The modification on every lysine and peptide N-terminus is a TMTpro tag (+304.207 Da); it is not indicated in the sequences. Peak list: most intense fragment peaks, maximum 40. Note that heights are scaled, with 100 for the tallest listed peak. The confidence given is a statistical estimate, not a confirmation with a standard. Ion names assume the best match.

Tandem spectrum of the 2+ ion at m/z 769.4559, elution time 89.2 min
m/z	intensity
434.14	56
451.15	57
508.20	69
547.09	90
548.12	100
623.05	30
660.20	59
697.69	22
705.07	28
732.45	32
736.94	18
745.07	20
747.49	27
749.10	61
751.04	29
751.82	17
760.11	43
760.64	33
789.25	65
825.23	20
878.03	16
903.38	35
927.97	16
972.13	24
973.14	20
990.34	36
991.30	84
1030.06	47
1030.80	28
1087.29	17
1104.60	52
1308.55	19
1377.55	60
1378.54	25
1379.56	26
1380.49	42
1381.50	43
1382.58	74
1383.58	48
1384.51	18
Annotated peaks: y1 +K 451.15 | y2 +P 548.12 | y4 +NS 749.10 | y6 +LE 991.30 | y7 +L 1104.60 | b1 +E 434.14 | b2 +L 547.09 | b3 +L 660.20 | b4 +E 789.25 | b5 +N 903.38 | b6 +S 990.34 | b7 +P 1087.29 | precursor-H2O(2+) 760.11
First choice: ELLENSPK (near certain, 99%)
Modifications: only the fixed ones
Chemical formula: C56[13C]14H118N12[15N]4O21
Bond coverage: 7 of 7
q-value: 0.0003

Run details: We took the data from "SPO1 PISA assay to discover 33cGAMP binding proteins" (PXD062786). The sample was taken from Bacillus phage SPO1. The study asks which proteins in Bacillus phage SPO1-infected cell lysate bind the bacterial immune signal 3′3′-cGAMP, as part of discovering the anti-CBASS protein Acb4. Lysates were incubated with buffer, 3′3′-cGAMP or 3′3′-cGG, heated across a temperature gradient, and the soluble proteins were compared by TMT-multiplexed proteome integral solubility alteration (PISA) proteomics. Experimental condition: material: phage-infected cell lysate; extract: soluble protein after heat treatment (PISA); multiplexed conditions: buffer control, 3′3′-cGAMP 200 µM, 3′3′-cGG 200 µM; heat gradient 48–58 °C. The protein sample was treated with trypsin for digestion. Setup: Orbitrap Eclipse, CID. Fragment masses are of low resolution, good to about 0.5 m/z.